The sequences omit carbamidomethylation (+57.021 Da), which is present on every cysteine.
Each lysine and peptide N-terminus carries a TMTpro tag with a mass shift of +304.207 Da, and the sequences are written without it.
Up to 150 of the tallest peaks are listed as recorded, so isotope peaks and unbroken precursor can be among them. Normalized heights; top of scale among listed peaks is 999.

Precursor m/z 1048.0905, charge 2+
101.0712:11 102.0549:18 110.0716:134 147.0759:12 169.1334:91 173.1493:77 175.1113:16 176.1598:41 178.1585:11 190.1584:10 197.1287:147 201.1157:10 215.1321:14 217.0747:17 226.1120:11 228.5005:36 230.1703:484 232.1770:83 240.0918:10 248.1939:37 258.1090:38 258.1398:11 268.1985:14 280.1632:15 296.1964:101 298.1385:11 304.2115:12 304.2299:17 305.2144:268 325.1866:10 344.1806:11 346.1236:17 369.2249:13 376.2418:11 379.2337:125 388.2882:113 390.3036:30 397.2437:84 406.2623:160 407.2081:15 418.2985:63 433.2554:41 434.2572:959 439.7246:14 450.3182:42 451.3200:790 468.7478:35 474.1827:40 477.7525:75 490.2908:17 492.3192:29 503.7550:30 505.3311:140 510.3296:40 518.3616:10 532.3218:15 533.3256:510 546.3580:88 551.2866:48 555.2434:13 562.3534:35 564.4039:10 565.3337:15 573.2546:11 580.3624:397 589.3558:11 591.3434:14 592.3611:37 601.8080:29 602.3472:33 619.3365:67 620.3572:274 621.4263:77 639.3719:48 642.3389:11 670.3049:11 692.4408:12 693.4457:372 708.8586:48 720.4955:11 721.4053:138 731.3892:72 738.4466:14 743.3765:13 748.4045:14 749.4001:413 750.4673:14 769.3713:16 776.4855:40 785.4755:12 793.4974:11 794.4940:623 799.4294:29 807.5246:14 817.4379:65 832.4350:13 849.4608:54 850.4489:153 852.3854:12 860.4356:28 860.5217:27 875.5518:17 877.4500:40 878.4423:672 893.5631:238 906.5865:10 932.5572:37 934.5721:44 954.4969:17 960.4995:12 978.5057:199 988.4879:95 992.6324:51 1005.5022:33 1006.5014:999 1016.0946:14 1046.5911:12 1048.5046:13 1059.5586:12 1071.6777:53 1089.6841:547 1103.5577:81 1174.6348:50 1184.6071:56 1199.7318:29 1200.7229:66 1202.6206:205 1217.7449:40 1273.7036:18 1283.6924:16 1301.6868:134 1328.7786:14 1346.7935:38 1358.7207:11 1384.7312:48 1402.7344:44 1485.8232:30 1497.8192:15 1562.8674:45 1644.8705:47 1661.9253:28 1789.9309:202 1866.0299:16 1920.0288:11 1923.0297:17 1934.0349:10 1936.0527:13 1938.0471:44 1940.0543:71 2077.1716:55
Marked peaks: 451.32 is y1 +K | 580.36 is y2 +E | 693.45 is y3 +L | 794.49 is y4 +T | 893.56 is y5 +V | 992.63 is y6 +V | 1089.68 is y7 +P | 1217.74 is y8 +Q | 1346.79 is y9 +E | 1562.87 is y11 +SE | 1661.93 is y12 +V | 434.26 is b1 +E | 533.33 is b2 +V | 620.36 is b3 +S | 749.40 is b4 +E | 878.44 is b5 +E | 1006.50 is b6 +Q | 1103.56 is b7 +P | 1202.62 is b8 +V | 1301.69 is b9 +V | 1402.73 is b10 +T | 1644.87 is b12 +LE | 562.35 is y2-H2O | 776.49 is y4-H2O | 875.55 is y5-H2O | 1071.68 is y7-H2O | 1199.73 is y8-H2O | 1200.72 is y8-NH3 | 1328.78 is y9-H2O | 602.35 is b3-H2O | 731.39 is b4-H2O | 860.44 is b5-H2O | 988.49 is b6-H2O | 1184.61 is b8-H2O | 1384.73 is b10-H2O | 1497.82 is b11-H2O | 406.26 is a1 | 505.33 is a2 | 592.36 is a3 | 721.41 is a4 | 850.45 is a5 | 978.51 is a6 | 1174.63 is a8 | 1273.70 is a9 | 169.13 is int. PV-CO | 197.13 is int. PV | 258.11 is int. EQ | 296.20 is int. PVV | 325.19 is int. QPV | 344.18 is int. TLE | 346.12 is int. SEE | 397.24 is int. PVVT | 474.18 is int. SEEQ | 510.33 is int. PVVTL | 639.37 is int. PVVTLE | 101.07 is imm. Q | 102.05 is imm. E | 305.21 is whole tag
Suggested sequence: EVSEEQPVVTLEK
ID confidence: high
Other contenders: none in contention
Mods: only the fixed ones
Monoisotopic mass: 2094.1705 Da
Protein's organism: Homo sapiens
Neutral mass: 2094.166 Da
Order taken from the database: none

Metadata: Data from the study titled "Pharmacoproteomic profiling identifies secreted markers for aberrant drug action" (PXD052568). Sample origin: Homo sapiens. Sample details: strain: HepaRG. Enzymatic digestion was performed using trypsin.